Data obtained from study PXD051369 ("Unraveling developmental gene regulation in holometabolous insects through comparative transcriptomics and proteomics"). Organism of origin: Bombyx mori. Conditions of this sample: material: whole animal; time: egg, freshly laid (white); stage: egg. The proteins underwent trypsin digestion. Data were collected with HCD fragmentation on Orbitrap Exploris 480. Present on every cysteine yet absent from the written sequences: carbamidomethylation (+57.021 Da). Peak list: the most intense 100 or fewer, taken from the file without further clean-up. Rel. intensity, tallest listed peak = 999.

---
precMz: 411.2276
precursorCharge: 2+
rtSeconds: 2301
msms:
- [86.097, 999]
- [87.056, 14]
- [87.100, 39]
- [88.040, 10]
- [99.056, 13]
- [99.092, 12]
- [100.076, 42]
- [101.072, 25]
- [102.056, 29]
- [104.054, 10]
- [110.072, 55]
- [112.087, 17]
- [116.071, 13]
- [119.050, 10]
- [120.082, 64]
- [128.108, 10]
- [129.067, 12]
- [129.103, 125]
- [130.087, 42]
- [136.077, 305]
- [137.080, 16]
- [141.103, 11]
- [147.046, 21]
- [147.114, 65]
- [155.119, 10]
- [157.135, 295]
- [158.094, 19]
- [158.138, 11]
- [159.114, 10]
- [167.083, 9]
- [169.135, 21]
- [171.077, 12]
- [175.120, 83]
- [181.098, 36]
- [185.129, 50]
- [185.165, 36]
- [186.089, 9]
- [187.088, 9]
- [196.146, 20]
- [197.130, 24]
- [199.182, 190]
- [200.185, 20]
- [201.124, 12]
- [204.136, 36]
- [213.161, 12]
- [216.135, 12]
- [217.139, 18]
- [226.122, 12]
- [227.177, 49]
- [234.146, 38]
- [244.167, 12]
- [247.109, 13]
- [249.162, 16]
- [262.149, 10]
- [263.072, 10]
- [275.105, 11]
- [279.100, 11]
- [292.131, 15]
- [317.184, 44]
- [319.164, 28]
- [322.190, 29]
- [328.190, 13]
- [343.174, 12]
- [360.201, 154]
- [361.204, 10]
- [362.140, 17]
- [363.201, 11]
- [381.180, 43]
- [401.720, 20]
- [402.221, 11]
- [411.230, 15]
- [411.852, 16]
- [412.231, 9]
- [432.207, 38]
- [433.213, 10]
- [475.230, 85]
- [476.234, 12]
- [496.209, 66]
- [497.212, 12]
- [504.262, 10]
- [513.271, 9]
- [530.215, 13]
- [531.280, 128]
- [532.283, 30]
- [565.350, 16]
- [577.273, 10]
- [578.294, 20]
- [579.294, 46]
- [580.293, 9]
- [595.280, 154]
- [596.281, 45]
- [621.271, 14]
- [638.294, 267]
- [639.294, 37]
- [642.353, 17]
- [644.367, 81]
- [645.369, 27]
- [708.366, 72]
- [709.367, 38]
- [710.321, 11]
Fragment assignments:
y(1): 147.11
y(2): 234.15
y(3): 381.18
y(4): 496.21
y(5): 595.28
y(6): 708.37
b(2): 227.18
y(1)-H2O: 129.10
y(1)-NH3: 130.09
y(2)-H2O: 216.14
y(3)-CH4SO: 317.18
y(5)-CH4SO: 531.28
y(5)-H2O: 577.27
y(6)-CH4SO: 644.37
a(2): 199.18
p^2+: 411.23
int LVD: 328.19
int VDM[Oxidation]: 362.14
immonium L/I: 86.10
immonium D: 88.04
immonium M: 104.05
immonium L/I 13C: 87.10
a(2) 13C: 200.19
y(4) 13C: 497.21
y(5)-CH4SO 13C: 532.28
y(5) 13C: 596.28
y(6)-CH4SO 13C: 645.37
y(6) 13C: 709.37
Call: ILVDM[Oxidation]SK 99%
PTMs: oxidation on M5 | Molecular formula: C35H64N8O12S | Monoisotopic mass: 820.4364 Da | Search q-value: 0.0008 | Taxon: Bombyx mori | Observed mass: 820.441 Da | Residues the ladder does not order: none